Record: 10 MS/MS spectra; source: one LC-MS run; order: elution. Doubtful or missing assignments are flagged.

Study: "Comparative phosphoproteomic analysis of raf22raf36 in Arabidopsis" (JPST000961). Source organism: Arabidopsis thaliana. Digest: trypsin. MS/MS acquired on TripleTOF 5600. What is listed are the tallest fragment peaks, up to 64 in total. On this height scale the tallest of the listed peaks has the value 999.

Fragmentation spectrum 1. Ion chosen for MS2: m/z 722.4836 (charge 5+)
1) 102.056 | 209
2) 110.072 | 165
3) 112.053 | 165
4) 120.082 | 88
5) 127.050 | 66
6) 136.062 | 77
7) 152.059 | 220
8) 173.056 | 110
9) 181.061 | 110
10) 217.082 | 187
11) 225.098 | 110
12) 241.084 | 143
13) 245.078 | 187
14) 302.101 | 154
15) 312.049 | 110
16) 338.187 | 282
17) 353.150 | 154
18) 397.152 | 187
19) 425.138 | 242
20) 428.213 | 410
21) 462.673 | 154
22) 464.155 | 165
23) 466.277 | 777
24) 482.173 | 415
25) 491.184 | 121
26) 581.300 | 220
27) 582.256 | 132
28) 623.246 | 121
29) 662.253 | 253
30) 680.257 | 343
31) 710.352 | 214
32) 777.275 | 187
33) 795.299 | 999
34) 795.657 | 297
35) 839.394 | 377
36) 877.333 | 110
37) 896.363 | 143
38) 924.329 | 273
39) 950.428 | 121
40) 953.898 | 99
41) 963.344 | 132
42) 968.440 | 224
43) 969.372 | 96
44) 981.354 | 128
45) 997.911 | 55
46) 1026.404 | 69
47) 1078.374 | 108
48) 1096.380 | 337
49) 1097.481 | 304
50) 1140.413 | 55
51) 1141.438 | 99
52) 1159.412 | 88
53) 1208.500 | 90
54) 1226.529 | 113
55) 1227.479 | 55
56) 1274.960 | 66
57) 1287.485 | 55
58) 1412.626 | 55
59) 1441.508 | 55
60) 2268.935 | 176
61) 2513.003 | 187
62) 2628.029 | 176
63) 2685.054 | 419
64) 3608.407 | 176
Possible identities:
  GDDHGPTDEGDEDFQSHQDNGEEEEEEDYRK 99%
Precursor error: +4.9 ppm
Intensity explained: 71%
Peak labels:
mz,ion
102.056,immonium E
110.072,immonium H
120.082,immonium F
173.056,b2
217.082,internal TD
225.098,internal SH
245.078,internal DE
302.101,internal DEG
425.138,b4
462.673,b9^2
464.155,b5-H2O
466.277,y3
482.173,b10-H2O^2
491.184,b10^2
581.300,y4
662.253,b7-H2O
680.257,b7
710.352,y5
777.275,b8-H2O
795.299,b8
839.394,y6
924.329,b9
950.428,y7-H2O
953.898,y15^2
963.344,b10-H2O
968.440,y7
981.354,b10
1078.374,b11-H2O
1096.380,b11
1097.481,y8
1208.500,y9-H2O
1226.529,y9
1441.508,b26-NH3^2
2268.935,y18
2513.003,y20
2628.029,y21
2685.054,y22

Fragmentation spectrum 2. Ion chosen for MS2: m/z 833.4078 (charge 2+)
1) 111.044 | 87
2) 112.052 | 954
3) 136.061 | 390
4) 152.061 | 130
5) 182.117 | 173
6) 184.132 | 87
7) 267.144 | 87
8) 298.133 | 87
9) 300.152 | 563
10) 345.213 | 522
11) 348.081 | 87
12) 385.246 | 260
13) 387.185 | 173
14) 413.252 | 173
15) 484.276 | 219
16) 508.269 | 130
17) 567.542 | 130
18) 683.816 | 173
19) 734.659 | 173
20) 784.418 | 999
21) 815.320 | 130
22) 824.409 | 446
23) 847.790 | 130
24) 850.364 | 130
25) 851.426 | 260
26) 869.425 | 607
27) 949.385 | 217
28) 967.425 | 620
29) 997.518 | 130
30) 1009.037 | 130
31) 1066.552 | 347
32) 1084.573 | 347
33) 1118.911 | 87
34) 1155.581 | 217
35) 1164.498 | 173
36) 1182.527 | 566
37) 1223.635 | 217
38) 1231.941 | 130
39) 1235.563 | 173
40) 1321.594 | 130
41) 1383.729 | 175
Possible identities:
  ALDLASKPEGTGT(ph)PTK 60%
  ALDLASKPEGT(ph)GTPTK 30%
Peak labels (first sequence):
mz,ion
300.152,b3
345.213,y3
387.185,internal DLAS
484.276,b5
784.418,p-H3PO4^2
824.409,p-H2O^2
869.425,y9-H3PO4
949.385,y9-H2O
967.425,y9
997.518,y10-H3PO4
1066.552,b11-NH3
1084.573,y11-H3PO4
1155.581,y12-H3PO4
1182.527,y11
1223.635,b13-H3PO4
1235.563,y12-H2O
1321.594,b13
1383.729,y14-H3PO4

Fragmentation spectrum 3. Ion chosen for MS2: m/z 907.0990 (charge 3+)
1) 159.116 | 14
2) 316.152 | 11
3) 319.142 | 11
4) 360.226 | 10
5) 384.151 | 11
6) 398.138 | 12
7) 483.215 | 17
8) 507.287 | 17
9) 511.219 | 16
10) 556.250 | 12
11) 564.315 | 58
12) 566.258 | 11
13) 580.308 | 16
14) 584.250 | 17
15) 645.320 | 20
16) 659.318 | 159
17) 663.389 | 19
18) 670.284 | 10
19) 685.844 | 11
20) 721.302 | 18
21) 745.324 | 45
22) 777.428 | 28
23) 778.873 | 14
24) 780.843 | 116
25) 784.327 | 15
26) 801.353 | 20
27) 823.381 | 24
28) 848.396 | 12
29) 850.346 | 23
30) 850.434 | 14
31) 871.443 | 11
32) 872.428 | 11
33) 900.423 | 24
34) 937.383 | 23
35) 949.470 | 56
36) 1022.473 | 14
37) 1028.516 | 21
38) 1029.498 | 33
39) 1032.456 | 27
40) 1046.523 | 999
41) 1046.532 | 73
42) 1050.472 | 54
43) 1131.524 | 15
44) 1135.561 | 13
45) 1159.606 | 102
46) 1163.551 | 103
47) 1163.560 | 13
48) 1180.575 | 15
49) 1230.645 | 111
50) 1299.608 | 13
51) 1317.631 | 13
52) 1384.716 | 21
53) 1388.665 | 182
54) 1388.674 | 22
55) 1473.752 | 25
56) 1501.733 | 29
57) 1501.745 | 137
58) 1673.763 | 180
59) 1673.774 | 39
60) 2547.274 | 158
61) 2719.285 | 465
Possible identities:
  GPAIGS(ph)QGKVALAFEDNC(cam)AS(ph)KIGIR 60%
Peak labels:
mz,ion
580.308,b12^2
780.843,y13^2
1028.516,b11-H2O
1029.498,b11-NH3
1046.523,b11
1131.524,b21^2
1159.606,b12
1230.645,b13
1673.774,y14
2547.274,y23-H2O

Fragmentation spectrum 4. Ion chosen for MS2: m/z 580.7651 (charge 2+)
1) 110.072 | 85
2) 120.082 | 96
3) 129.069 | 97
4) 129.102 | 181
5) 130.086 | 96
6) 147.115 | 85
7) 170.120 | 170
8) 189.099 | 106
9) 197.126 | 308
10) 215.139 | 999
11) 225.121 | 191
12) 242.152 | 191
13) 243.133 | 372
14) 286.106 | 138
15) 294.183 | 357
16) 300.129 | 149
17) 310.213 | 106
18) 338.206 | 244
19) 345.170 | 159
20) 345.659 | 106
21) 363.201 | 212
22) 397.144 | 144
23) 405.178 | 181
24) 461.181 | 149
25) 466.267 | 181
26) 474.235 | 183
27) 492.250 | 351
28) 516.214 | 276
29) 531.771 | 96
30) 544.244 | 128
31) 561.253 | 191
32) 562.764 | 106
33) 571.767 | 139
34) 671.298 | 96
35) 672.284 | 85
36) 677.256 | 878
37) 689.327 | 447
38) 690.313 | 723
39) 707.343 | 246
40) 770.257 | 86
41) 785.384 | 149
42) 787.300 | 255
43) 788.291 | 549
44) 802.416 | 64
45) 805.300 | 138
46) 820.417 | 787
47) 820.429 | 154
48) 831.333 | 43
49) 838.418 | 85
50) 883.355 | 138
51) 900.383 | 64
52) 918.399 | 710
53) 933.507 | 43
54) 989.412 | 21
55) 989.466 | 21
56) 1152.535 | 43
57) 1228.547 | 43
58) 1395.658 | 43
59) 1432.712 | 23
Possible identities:
  EILQSES(ph)FK 99%
Precursor error: -0.5 ppm
Intensity explained: 61%
Peak labels:
mz,ion
120.082,immonium F
129.102,y1-H2O
130.086,y1-NH3
147.115,y1
215.139,a2
225.121,b2-H2O
242.152,internal LQ
243.133,b2
294.183,y2
338.206,b3-H2O
363.201,y3-H3PO4
461.181,y3
466.267,b4-H2O
492.250,y4-H3PO4
531.771,p-H3PO4^2
571.767,p-H2O^2
677.256,y5
707.343,y6-H3PO4
787.300,y6-H2O
788.291,y6-NH3
805.300,y6
820.417,y7-H3PO4
900.383,y7-H2O
918.399,y7
933.507,y8-H3PO4

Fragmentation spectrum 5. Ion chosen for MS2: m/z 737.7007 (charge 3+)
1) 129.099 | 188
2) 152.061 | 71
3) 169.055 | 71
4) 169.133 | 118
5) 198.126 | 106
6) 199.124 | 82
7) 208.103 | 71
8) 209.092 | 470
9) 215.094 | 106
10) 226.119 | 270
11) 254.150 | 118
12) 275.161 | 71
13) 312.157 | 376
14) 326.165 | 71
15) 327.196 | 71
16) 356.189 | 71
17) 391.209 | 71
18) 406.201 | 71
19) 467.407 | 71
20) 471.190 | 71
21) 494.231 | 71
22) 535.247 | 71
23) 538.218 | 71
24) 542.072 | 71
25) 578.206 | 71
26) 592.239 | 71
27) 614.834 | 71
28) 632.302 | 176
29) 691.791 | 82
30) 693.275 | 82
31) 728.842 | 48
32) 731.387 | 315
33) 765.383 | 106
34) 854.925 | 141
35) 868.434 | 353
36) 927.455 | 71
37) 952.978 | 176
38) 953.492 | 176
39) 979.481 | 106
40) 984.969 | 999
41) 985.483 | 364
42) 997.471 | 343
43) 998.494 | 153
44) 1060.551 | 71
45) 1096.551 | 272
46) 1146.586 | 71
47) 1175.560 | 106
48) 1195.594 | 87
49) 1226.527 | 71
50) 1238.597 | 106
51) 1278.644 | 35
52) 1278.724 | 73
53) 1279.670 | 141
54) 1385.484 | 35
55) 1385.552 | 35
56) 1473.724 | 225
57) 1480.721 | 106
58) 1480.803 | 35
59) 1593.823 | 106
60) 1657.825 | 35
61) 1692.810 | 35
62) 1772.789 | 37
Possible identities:
  NKPVDLSDM(ox)VVEHVQQNSR 90%
Precursor error: +2.4 ppm
Intensity explained: 41%
Peak labels:
mz,ion
226.119,b2-NH3
356.189,internal VQQ
494.231,internal EHVQ
632.302,y5
731.387,y6
868.434,y7
927.455,y16-H2O^2
952.978,y17-CH4SO^2
979.481,y8-H2O
984.969,y17^2
997.471,y8
1096.551,y9
1278.644,y11-CH4SO
1480.721,b13
1657.825,y14
1772.789,y15

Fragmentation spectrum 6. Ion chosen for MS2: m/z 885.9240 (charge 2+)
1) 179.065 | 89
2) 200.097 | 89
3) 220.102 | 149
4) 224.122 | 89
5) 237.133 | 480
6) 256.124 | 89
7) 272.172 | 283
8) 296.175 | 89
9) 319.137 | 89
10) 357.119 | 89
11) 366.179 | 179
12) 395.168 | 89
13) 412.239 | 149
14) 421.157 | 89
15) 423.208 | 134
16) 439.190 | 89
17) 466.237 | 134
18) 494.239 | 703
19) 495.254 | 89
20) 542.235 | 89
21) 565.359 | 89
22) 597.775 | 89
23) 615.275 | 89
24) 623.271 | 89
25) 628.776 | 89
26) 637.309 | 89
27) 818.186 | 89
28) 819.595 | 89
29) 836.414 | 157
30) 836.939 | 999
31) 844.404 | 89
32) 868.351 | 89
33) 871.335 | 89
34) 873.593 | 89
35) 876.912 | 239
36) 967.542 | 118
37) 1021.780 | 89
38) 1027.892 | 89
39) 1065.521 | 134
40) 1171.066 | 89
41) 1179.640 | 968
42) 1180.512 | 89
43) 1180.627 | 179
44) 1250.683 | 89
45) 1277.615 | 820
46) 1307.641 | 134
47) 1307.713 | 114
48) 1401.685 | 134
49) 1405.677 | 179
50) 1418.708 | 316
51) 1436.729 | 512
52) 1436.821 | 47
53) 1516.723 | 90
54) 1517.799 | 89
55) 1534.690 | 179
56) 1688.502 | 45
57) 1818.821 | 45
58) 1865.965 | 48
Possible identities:
  VHEGAPDTEVLLAS(ph)PR 90%
Precursor error: -0.8 ppm
Intensity explained: 62%
Peak labels:
mz,ion
237.133,b2
272.172,y2
366.179,b3
395.168,internal HEGA
421.157,y3-H2O
494.239,b5
836.939,p-H3PO4^2
876.912,p-H2O^2
967.542,y9-H3PO4
1065.521,y9
1179.640,y11-H3PO4
1250.683,y12-H3PO4
1277.615,y11
1307.713,y13-H3PO4
1401.685,b14-H3PO4
1405.677,y13
1436.729,y14-H3PO4
1516.723,y14-H2O
1534.690,y14

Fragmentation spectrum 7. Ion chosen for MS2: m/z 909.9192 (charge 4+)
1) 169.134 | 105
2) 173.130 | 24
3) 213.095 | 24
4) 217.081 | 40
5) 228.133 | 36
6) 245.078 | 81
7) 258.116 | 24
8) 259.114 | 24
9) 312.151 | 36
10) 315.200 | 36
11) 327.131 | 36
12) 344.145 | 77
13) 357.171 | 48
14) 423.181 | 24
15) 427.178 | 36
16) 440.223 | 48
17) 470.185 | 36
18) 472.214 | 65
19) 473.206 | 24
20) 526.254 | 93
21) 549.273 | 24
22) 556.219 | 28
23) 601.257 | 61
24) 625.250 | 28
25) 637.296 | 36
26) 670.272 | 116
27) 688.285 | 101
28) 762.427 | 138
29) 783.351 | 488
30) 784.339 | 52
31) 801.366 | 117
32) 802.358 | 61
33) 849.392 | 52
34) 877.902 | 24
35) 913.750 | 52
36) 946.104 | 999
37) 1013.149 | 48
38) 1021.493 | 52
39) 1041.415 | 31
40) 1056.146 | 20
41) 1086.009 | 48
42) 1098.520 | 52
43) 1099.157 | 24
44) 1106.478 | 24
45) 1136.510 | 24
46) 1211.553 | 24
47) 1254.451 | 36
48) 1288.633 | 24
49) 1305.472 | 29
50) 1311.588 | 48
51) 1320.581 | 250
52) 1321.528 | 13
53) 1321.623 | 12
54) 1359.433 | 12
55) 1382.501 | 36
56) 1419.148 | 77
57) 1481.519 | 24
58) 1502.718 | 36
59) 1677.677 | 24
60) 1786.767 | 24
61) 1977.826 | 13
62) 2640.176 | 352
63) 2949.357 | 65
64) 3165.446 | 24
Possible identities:
  DEVQESIPVPDEQEASEDHDEVM(ox)LHPVHNPAK 90%
Precursor error: +4.3 ppm
Intensity explained: 72%
Peak labels:
mz,ion
217.081,a2
228.133,internal VQ
245.078,b2
315.200,y3
344.145,b3
470.185,internal PDEQ
549.273,y5-NH3
601.257,b5
670.272,b6-H2O
688.285,b6
762.427,y7
783.351,b7-H2O
784.339,b7-NH3
801.366,b7
877.902,y15^2
913.750,y24^3
946.104,y25^3
1021.493,y18^2
1086.009,y19^2
1098.520,y29^3
1311.588,y23-H2O^2
1320.581,y23^2
1502.718,y13
2640.176,y23
2949.357,y26
3165.446,y28

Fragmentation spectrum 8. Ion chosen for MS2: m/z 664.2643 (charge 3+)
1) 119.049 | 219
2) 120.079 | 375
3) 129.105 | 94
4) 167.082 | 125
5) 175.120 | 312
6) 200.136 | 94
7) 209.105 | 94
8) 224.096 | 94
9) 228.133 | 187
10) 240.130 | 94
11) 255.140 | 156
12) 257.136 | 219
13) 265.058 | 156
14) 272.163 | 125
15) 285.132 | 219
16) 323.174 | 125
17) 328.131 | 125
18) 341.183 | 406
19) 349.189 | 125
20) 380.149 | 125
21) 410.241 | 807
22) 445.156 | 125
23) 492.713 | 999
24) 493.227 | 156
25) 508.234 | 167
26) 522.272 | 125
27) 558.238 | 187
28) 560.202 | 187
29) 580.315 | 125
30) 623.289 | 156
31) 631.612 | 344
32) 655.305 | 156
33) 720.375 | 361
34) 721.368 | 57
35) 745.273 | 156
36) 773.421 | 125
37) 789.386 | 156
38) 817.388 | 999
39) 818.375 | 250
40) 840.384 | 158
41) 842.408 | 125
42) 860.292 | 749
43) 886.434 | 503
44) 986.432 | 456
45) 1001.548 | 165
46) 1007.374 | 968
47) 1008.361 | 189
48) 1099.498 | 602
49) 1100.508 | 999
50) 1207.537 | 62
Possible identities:
  HFC(cam)DQGDFPS(ph)PTSYPR 99%
Precursor error: -0.3 ppm
Intensity explained: 42%
Peak labels:
mz,ion
120.079,immonium F
175.120,y1
255.140,y2-NH3
257.136,a2
265.058,internal PS(ph)
285.132,b2
492.713,y8^2
522.272,y4
560.202,b4
631.612,p-H3PO4^3
720.375,y6
745.273,b6
789.386,y7-H3PO4
860.292,b7
886.434,y8-H3PO4
1007.374,b8

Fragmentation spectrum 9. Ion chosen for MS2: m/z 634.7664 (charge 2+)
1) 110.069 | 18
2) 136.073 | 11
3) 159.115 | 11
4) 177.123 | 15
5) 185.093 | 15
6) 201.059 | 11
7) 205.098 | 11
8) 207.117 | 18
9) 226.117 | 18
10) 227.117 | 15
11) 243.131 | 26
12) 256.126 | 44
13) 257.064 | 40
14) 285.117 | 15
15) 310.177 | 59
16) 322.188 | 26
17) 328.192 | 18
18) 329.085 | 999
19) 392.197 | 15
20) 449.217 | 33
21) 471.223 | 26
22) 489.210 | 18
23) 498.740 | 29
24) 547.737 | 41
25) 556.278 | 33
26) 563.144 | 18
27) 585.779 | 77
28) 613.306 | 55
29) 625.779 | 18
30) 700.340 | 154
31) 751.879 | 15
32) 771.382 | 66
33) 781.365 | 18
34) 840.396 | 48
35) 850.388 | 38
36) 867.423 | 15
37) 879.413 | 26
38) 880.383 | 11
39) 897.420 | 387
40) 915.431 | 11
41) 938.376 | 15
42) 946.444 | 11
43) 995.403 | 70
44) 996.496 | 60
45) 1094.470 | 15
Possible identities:
  SSVGS(ph)ASGFSFR 99%
Precursor error: -4.1 ppm
Intensity explained: 45%
Peak labels:
mz,ion
205.098,internal GF
256.126,b3-H2O
322.188,y2
392.197,y3-NH3
449.217,y9-H3PO4^2
471.223,b6-H3PO4
498.740,y10-H3PO4^2
547.737,y10^2
556.278,y4
585.779,p-H3PO4^2
613.306,y5
700.340,y6
771.382,y7
840.396,y8-H3PO4
897.420,y9-H3PO4
938.376,y8
995.403,y9
996.496,y10-H3PO4
1094.470,y10

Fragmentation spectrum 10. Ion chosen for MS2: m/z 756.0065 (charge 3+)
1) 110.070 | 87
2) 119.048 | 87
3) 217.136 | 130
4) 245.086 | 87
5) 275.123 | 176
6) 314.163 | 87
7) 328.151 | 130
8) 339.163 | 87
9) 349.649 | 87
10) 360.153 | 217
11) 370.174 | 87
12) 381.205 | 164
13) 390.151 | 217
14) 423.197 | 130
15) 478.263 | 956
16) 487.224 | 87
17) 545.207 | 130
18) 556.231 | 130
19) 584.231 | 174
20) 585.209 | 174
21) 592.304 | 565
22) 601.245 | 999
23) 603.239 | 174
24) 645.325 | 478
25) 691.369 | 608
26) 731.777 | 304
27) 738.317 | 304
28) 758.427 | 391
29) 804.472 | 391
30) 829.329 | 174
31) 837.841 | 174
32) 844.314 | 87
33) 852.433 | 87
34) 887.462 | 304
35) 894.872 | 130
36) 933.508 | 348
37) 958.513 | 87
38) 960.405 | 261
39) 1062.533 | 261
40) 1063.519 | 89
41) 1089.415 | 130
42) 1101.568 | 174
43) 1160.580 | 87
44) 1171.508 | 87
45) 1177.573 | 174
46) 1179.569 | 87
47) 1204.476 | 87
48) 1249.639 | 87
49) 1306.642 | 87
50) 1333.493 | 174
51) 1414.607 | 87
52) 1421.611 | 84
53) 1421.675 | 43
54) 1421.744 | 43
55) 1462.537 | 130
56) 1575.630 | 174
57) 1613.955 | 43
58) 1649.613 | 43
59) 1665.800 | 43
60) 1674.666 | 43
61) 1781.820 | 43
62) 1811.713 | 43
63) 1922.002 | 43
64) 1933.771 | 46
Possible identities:
  HHDPNPFDEDEEIVNPFSK 99%
Precursor error: +0.1 ppm
Intensity explained: 62%
Peak labels:
mz,ion
110.070,immonium H
275.123,b2
349.649,b6^2
360.153,internal PFD
381.205,y3
390.151,b3
478.263,y4
584.231,b5-NH3
592.304,y5
601.245,b5
691.369,y6
731.777,b12^2
804.472,y7
829.329,b14-NH3^2
837.841,b14^2
894.872,b15^2
933.508,y8
960.405,b8
1062.533,y9
1089.415,b9
1177.573,y10
1204.476,b10
1333.493,b11
1421.611,y12
1462.537,b12
1575.630,b13
1674.666,b14